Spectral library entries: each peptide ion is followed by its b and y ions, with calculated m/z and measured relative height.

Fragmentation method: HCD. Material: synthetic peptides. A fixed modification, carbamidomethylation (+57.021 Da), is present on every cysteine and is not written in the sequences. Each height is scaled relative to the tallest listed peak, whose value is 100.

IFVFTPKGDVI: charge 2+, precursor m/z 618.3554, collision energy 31
132.102 (int. 16) = y1
231.170 (int. 2) = y2
261.160 (int. 100) = b2
360.228 (int. 14) = b3
531.314 (int. 6) = y5
628.366 (int. 58) = y6
729.414 (int. 28) = y7
876.483 (int. 41) = y8
975.551 (int. 41) = y9
1005.540 (int. 7) = b9
1104.609 (int. 8) = b10
1122.619 (int. 8) = y10

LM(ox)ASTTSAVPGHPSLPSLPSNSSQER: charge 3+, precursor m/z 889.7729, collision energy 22
261.127 (int. 18) = b2
332.164 (int. 11) = b3
419.196 (int. 2) = b4
520.244 (int. 3) = b5
585.285 (int. 4) = b12++
601.294 (int. 3) = y11++
621.291 (int. 2) = b6
708.323 (int. 2) = b7
733.869 (int. 8) = b15++
749.878 (int. 12) = y14++
779.360 (int. 2) = b8
878.429 (int. 22) = b9
882.453 (int. 8) = b18++
895.445 (int. 100) = y17++
904.412 (int. 16) = y8
944.979 (int. 24) = y18++
980.498 (int. 20) = y19++
1024.014 (int. 25) = y20++
1074.538 (int. 30) = y21++
1075.033 (int. 20) = b22++
1125.062 (int. 26) = y22++
1168.578 (int. 23) = y23++
1169.562 (int. 2) = b12
1201.581 (int. 12) = y11
1204.096 (int. 72) = y24++

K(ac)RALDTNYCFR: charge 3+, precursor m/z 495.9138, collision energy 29
175.119 (int. 23) = y1
241.613 (int. 3) = y3++
313.685 (int. 30) = b5++
322.187 (int. 63) = y2
323.144 (int. 13) = y4++
327.214 (int. 4) = b2
364.208 (int. 11) = b6++
398.251 (int. 25) = b3
482.218 (int. 100) = y3
502.762 (int. 6) = b8++
511.335 (int. 41) = b4
626.362 (int. 84) = b5
645.281 (int. 95) = y4
727.410 (int. 28) = b6
759.324 (int. 30) = y5
841.453 (int. 50) = b7
860.372 (int. 3) = y6

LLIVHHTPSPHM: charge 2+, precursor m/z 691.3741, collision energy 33
227.175 (int. 100) = b2
287.117 (int. 37) = y2
340.259 (int. 42) = b3
384.170 (int. 67) = y3
471.202 (int. 9) = y4
472.214 (int. 26) = y8++
521.748 (int. 8) = y9++
568.255 (int. 55) = y5
576.387 (int. 13) = b5
578.290 (int. 22) = y10++
616.849 (int. 12) = b11++
634.832 (int. 7) = y11++
669.302 (int. 39) = y6
713.446 (int. 18) = b6
806.361 (int. 35) = y7
814.493 (int. 29) = b7
943.420 (int. 39) = y8
998.578 (int. 12) = b9
1042.489 (int. 23) = y9
1155.573 (int. 14) = y10

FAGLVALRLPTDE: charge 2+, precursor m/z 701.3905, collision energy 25
148.060 (int. 33) = y1
219.113 (int. 22) = b2
263.087 (int. 21) = y2
276.134 (int. 46) = b3
389.218 (int. 31) = b4
461.188 (int. 58) = y4
488.287 (int. 28) = b5
574.272 (int. 11) = y5
627.864 (int. 23) = b12++
730.373 (int. 21) = y6
828.509 (int. 13) = b8
843.457 (int. 40) = y7
914.494 (int. 94) = y8
941.593 (int. 40) = b9
1013.563 (int. 100) = y9
1183.668 (int. 20) = y11

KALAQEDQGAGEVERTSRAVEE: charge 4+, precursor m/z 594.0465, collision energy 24
148.060 (int. 9) = y1
200.139 (int. 3) = b2
313.223 (int. 10) = b3
321.184 (int. 4) = b6++
378.698 (int. 8) = b7++
384.261 (int. 10) = b4
442.727 (int. 6) = b8++
454.560 (int. 2) = y12+++
471.238 (int. 7) = b9++
478.239 (int. 3) = y13+++
512.319 (int. 14) = b5
528.266 (int. 3) = b15+++
539.932 (int. 4) = y15+++
578.275 (int. 5) = y16+++
588.304 (int. 13) = y10++
641.362 (int. 9) = b6
652.826 (int. 7) = y11++
681.336 (int. 76) = y12++
716.855 (int. 27) = y13++
742.708 (int. 5) = b21+++
745.366 (int. 100) = y14++
756.389 (int. 11) = b7
791.389 (int. 6) = y7
809.395 (int. 22) = y15++
866.908 (int. 12) = y16++
884.447 (int. 6) = b8
931.430 (int. 3) = y17++
941.469 (int. 4) = b9